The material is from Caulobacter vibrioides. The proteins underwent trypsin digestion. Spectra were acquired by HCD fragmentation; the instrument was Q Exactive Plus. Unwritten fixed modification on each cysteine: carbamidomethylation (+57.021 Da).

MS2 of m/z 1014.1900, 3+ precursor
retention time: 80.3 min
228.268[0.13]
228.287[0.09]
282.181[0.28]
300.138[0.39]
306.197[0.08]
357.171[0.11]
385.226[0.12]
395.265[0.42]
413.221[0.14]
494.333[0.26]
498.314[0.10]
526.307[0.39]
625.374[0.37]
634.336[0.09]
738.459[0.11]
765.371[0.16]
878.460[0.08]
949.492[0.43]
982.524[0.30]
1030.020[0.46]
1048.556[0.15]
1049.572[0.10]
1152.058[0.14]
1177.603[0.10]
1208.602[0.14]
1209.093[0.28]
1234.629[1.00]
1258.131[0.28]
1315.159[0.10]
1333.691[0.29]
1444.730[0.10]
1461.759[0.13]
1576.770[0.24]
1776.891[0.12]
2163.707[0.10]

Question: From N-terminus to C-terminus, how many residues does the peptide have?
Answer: 28 residues in total.

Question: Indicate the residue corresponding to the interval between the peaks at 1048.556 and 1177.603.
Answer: They sit 129.047 apart, and that matches glutamate (E) (residue mass 129.043).

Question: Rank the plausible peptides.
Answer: MPALLVLDEPNASLDQVGEVALMEAMKR - 0.99

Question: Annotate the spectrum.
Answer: 1234.629: y11, 1030.020: y19^2, 949.492: y8, 395.265: int PALL, 300.138: b3, 526.307: b5, 625.374: b6, 982.524: b9, 1333.691: y12, 282.181: int PAL, 1258.131: y23^2, 494.333: int PALLV, 1576.770: y14, 765.371: y6, 1048.556: y9, 413.221: b4, 1152.058: y21^2, 1208.602: y22^2, 1461.759: y13, 385.226: a4, 1776.891: y16, 738.459: b7, 1444.730: y13-NH3, 1177.603: y10, 498.314: a5, 634.336: y5, 878.460: y7